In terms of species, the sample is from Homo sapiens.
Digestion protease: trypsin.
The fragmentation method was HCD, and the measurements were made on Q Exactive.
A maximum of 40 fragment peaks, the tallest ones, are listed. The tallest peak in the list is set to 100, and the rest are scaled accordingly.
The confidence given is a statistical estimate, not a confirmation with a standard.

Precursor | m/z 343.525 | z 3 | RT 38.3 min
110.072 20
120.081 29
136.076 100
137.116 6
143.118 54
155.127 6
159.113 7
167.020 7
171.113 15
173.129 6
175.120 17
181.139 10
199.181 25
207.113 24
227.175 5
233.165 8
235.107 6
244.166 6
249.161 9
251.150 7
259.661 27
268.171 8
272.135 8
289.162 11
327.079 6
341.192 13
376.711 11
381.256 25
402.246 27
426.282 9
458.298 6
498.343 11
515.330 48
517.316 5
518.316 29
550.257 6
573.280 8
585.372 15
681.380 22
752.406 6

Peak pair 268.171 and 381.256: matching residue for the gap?
The gap comes to 113.085. The residue that fits is leucine or isoleucine (L/I), residue mass 113.084.

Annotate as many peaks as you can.
181.139 → y1
268.171 → y2
381.256 → y3
518.316 → y4
259.661 → y4^2
681.380 → y5
341.192 → y5^2
376.711 → y6^2
251.150 → y4-NH3^2
249.161 → a2
207.113 → int(YA-CO)
235.107 → int(YA)
110.072 → imm. H
136.076 → imm. Y

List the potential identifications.
LYAYHLSR(+6)
Confidence in the match: 99%

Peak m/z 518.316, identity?
m/z: 518.316 | Ion: y4 | Description: the last 4 residues (HLSR), charge 1+